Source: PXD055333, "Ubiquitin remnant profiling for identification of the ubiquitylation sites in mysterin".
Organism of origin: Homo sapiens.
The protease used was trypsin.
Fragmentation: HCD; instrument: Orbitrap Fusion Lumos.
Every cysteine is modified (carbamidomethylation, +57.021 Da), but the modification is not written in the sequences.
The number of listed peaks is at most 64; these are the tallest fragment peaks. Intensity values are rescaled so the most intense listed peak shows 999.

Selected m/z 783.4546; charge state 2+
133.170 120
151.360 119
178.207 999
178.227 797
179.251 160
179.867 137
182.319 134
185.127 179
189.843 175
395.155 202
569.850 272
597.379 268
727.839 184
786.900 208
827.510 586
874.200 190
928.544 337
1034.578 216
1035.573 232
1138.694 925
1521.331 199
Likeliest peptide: LADQPLTPK[GG]SILR (90%)
PTMs: a diglycine remnant of ubiquitin on K9; Elemental formula: C69H120N20O21; Theoretical neutral mass: 1564.8937 Da; Precursor mass error: +0.6 ppm; Cleavages seen: 3 of 12; Measured neutral mass: 1564.895 Da; Stretches of unproven order: L1-A2, D3-Q4, P5-T7, P8-R13
Peaks accounted for: 185.127: b2; 569.850: y9++; 827.510: y6; 1138.694: y9